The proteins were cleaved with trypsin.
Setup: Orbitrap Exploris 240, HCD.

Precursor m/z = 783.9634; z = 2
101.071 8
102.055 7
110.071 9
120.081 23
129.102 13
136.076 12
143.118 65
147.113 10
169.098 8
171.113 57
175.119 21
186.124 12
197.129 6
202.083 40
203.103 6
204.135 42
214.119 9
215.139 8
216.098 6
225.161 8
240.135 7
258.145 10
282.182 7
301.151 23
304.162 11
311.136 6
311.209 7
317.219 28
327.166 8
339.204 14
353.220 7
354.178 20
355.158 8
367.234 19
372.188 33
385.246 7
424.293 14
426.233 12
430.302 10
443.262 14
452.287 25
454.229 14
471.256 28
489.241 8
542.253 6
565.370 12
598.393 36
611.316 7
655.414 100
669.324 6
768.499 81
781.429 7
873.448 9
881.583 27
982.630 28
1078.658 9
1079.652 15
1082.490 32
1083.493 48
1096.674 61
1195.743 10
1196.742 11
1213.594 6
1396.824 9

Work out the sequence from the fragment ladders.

The 2+ precursor ion, m/z 783.9634, has neutral mass 1565.912 Da.

Reading the y ions from the C-terminus, with water plus a proton (19.018) as the start:
y1 147.113: +128.095 = K
y2 204.135: +57.022 = G
y3 317.219: +113.084 = L/I
y4 430.302: +113.083 = L/I
y6 598.393: +168.091 = a gap consistent with A + P
y7 655.414: +57.021 = G
y8 768.499: +113.085 = L/I
y9 881.583: +113.084 = L/I
y10 982.630: +101.047 = T
y11 1096.674: +114.044 = N
y12 1195.743: +99.069 = V
y14 1396.824: +201.081 = a gap consistent with N + S
Last y ion to whole peptide (MH+): 170.10 = a gap consistent with A + V, or G + L/I

Series: b; read from: N-terminus; start: a proton (1.007):
b2 171.113: +170.106 = a gap consistent with A + V, or G + L/I
b3 258.145: +87.032 = S
b4 372.188: +114.043 = N
b5 471.256: +99.068 = V

Combined: (170.106 Da)SNVNTLLG(168.091 Da)LLGK. These steps give only the mass of each gap. Any L could be I.

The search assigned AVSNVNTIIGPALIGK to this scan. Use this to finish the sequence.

Gap 170.106 -> AV (170.106)
Gap 168.091 -> PA (168.090)
The whole peptide comes to 1565.914 Da, against 1565.912 measured.

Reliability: 0.99
Fragment matches: 655.414 is y7; 768.499 is y8; 143.118 is a2; 1096.674 is y11; 171.113 is b2; 204.135 is y2; 202.083 is internal SN; 598.393 is y6; 372.188 is b4; 317.219 is y3; 982.630 is y10; 471.256 is b5; 881.583 is y9; 452.287 is internal PALIG; 301.151 is internal VSN; 354.178 is b4-H2O; 1079.652 is y11-NH3; 454.229 is b5-NH3; 443.262 is a5; 339.204 is internal IGPA; 129.102 is y1-H2O; 186.124 is y2-H2O; 1196.742 is y12 13C; 258.145 is b3; 147.113 is y1; 1195.743 is y12; 430.302 is y4; 1396.824 is y14; 1078.658 is y11-H2O; 214.119 is internal NV; 215.139 is internal TI; 355.158 is b4-NH3; 169.098 is internal PA; 240.135 is b3-H2O; 385.246 is internal TIIG; 282.182 is internal PAL; 669.324 is b7-NH3; 216.098 is internal NT; 197.129 is internal TI-H2O